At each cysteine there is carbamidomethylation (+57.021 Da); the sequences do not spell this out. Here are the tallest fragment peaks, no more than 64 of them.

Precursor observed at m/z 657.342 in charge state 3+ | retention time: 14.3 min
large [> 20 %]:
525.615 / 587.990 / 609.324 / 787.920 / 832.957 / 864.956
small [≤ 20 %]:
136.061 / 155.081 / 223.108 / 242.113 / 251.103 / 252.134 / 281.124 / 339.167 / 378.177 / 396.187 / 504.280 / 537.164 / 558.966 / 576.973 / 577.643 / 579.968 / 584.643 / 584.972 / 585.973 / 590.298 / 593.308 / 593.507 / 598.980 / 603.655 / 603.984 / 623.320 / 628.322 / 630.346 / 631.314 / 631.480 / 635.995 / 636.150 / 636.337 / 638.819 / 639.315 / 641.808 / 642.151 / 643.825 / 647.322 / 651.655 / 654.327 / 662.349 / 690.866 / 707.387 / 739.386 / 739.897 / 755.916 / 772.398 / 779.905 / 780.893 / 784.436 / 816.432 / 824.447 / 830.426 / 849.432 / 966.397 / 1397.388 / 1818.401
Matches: not identified
Neutral mass: 1969.004 Da

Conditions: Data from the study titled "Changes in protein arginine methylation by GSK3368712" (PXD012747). The sample under study is from Homo sapiens. Cleavage enzyme: trypsin. Tandem mass spectra were obtained by HCD.